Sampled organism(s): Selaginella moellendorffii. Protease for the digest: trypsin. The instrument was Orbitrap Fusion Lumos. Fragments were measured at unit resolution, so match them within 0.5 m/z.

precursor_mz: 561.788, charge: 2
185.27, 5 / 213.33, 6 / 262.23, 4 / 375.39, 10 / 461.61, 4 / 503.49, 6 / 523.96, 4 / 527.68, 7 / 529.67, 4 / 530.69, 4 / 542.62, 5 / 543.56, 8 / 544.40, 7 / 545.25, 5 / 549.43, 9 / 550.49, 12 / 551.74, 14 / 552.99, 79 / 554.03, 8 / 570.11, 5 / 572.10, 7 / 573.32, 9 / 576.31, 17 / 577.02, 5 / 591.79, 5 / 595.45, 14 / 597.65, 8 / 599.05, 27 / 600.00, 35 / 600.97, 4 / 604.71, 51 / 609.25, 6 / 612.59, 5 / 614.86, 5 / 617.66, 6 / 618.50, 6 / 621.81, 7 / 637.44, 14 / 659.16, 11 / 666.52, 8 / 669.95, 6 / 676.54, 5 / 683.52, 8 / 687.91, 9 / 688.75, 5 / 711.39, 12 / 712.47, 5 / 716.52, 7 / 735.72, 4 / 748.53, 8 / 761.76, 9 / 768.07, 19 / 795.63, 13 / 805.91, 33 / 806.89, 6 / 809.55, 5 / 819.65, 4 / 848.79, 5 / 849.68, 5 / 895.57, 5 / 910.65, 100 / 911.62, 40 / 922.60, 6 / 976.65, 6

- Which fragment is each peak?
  [(910.65, "y7+"), (552.99, "precursor-H2O++"), (911.62, "y7+ iso1"), (551.74, "y4+"), (795.63, "y6+"), (666.52, "y5+"), (213.33, "b2+"), (976.65, "b8+"), (185.27, "a2+")]

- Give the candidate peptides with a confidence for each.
  1. LVDEDYIQK (99%)

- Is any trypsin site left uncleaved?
  It has none.